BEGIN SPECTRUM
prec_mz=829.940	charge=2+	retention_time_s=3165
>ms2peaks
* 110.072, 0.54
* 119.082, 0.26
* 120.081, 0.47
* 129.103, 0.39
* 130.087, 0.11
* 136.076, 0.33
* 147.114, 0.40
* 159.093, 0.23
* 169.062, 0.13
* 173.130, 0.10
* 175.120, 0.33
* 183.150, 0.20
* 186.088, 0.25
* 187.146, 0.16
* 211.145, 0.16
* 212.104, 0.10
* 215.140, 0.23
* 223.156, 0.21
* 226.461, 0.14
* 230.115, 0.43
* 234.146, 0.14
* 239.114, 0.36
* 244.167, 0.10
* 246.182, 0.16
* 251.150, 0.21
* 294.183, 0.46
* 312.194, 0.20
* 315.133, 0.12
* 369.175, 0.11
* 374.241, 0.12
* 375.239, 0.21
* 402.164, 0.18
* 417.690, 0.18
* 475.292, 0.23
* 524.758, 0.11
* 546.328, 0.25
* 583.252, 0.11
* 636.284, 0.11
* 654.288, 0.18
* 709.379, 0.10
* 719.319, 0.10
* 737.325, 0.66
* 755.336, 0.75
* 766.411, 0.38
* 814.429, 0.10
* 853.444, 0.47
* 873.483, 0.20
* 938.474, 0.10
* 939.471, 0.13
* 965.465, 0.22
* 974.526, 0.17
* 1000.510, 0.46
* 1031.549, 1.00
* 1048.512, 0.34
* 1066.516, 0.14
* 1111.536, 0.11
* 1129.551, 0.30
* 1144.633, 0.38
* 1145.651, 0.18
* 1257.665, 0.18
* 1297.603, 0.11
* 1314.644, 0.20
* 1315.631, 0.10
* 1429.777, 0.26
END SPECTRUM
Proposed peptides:
1. TQGDLLGTGNIVDTVR 0.99
Modifications: none
Chemical formula: C69H119N21O26
Monoisotopic mass: 1657.8635 Da
Cleavages seen: 8 of 15
Residues the ladder does not order: T1-Q2, G3-D4, G9-D13, T14-V15
Fragment assignments:
1031.55: y10
230.12: b2
1144.63: y11
175.12: y1
1429.78: y14
375.24: y3
873.48: y8
402.16: b4
974.53: y9
939.47: b10-H2O
212.10: b2-H2O

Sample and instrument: The enzyme used for digestion was trypsin. The experiment used HCD for fragmentation.